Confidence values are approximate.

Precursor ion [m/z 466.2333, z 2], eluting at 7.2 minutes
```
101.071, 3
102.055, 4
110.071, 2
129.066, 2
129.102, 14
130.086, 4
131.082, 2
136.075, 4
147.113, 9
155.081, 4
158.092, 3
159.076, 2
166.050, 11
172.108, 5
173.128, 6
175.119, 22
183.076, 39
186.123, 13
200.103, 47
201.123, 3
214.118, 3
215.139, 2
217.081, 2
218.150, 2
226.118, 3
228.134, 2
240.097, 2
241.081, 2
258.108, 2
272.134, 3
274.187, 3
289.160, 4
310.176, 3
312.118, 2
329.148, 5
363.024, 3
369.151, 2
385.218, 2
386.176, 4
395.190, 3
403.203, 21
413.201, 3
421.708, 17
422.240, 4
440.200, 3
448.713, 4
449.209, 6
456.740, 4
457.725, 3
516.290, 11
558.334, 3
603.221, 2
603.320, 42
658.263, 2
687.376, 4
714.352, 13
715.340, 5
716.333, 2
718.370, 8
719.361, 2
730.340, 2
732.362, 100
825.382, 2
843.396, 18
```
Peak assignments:
101.071  Q immonium
102.055  E immonium
158.092  y1-NH3
172.108  a2
173.128  int. SI-CO
175.119  y1
183.076  b2-NH3
200.103  b2
201.123  int. SI
217.081  int. ES
228.134  int. IN
240.097  int. QE-H2O
258.108  int. QE
272.134  y2-NH3
289.160  y2
312.118  b3-NH3
329.148  b3
386.176  y3-NH3
403.203  y3
421.708  y7-H2O^2
516.290  y4
603.320  y5
714.352  y6-H2O
715.340  y6-NH3
732.362  y6
843.396  y7-NH3
Candidate: AQESINNR
Chance of being right: 99%
Next best: none close
Modified residues: none
Chemical formula: C36H62N14O15
Bond coverage: 6 of 7
Organism: Marchantia polymorpha
Measured neutral mass: 930.452 Da
Order not fixed by the main ion series: A1-Q2

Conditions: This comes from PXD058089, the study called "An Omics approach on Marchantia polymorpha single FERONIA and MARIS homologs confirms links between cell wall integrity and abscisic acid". Organism: Marchantia polymorpha. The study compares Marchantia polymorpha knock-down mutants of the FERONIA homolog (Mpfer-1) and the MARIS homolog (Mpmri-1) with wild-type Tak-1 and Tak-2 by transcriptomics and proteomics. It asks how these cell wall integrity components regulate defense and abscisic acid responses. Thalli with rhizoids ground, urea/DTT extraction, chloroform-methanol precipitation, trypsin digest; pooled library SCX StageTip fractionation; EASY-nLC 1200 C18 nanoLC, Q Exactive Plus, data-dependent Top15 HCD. The sample: run type: fraction series; material: thallus with rhizoids; pooled conditions: Tak-1, Tak-2, Mpfer-1, Mpmri-1; extract: strong cation exchange fractionation; fraction: SCX fraction 5. Enzymatic digestion was performed using trypsin. Fragmentation: HCD; instrument: Q Exactive Plus.